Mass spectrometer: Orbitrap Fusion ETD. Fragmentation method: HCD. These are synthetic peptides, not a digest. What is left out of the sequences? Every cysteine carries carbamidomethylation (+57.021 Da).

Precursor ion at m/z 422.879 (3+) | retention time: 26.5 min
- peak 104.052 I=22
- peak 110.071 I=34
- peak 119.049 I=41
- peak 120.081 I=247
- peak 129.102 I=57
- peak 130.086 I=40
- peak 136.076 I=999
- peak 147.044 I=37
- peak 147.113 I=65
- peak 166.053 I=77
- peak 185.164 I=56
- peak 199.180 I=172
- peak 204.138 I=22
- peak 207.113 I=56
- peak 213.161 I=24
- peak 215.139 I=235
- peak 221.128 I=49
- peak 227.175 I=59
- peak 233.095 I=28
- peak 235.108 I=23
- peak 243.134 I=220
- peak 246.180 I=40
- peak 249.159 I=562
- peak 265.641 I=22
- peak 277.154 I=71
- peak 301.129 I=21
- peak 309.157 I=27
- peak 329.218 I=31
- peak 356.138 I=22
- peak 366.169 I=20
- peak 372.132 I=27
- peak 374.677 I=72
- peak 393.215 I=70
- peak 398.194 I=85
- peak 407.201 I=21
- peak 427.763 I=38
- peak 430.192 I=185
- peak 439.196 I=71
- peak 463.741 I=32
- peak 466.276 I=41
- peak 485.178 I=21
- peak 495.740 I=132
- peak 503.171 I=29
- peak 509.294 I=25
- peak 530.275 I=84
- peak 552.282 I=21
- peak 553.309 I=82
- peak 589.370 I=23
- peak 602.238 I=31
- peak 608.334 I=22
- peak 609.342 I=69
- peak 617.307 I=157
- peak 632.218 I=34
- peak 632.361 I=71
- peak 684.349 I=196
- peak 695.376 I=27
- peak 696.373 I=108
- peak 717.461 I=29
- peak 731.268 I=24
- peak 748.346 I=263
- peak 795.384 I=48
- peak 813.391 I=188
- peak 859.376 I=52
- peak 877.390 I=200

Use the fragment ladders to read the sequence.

The uncharged mass of the precursor at m/z 422.879 (3+) is 1265.615 Da.

y ions: C-terminus first, starting mass water plus a proton (19.018):
y1 147.113: +128.095 = K
y2 246.180: +99.067 = V
y3 393.215: +147.035 = M(+15.99)
y4 530.275: +137.060 = H
y5 617.307: +87.032 = S
y6 748.346: +131.039 = M
y7 877.390: +129.044 = E
Step from the last y ion to MH+: 389.23 = an unread stretch

Partial sequence: [389.23 Da]EMSHM[Oxidation]VK.

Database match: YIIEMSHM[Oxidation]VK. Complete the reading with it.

The gap of 389.23 is YII, calculated 389.231.
Total: 1265.615 Da calculated, 1265.615 Da from the precursor.

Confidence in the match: very high, 99%
Explained peaks:
ion	m/z
immonium M	104.052
immonium H	110.071
y1-H2O	129.102
y1-NH3	130.086
immonium Y	136.076
y1	147.113
internal II-CO	199.180
internal IE-CO	215.139
internal II	227.175
internal IE	243.134
y2	246.180
a2	249.159
y4++	265.641
b2	277.154
y5++	309.157
y3-CH4SO	329.218
internal MSH	356.138
internal SHM[Oxidation]	372.132
y6++	374.677
y3	393.215
y7-CH4SO++	407.201
y7-H2O++	430.192
y7++	439.196
y8-CH4SO++	463.741
y4-CH4SO	466.276
internal EMSH	485.178
y8++	495.740
internal MSHM[Oxidation]	503.171
y4	530.275
y9++	552.282
y5-CH4SO	553.309
y5	617.307
y6-CH4SO	684.349
y6	748.346
y7-CH4SO	813.391
y7-H2O	859.376
y7	877.390